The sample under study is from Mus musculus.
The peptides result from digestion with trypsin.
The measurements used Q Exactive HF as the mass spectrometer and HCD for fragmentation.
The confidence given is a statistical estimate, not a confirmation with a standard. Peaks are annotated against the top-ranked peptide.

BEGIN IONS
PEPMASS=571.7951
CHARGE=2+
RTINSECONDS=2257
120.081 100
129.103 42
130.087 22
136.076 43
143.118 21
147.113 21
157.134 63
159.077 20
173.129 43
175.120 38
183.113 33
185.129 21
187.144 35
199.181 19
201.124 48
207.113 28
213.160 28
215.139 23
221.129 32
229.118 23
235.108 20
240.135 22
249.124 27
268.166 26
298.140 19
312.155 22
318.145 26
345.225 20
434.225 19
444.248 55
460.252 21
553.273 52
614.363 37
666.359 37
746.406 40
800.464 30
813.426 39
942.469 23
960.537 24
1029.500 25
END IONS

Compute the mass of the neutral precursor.
A neutral mass of 1141.576 Da follows from (m/z − 1.00728) × 2.

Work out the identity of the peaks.
175.120 = y(1) +R, 553.273 = y(4) +SQY, 666.359 = y(5) +L, 813.426 = y(6) +F, 942.469 = y(7) +E, 1029.500 = y(8) +S, 201.124 = b(2) +LS, 183.113 = b(2)-H2O, 312.155 = b(3)-H2O, 173.129 = a(2), 120.081 = F immonium, 136.076 = Y immonium

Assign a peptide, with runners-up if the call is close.
LSEFLSQYR (high)

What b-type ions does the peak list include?
b2.

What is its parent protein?
Peroxisomal bifunctional enzyme (Ehhadh, Q9DBM2), residues 591 to 599.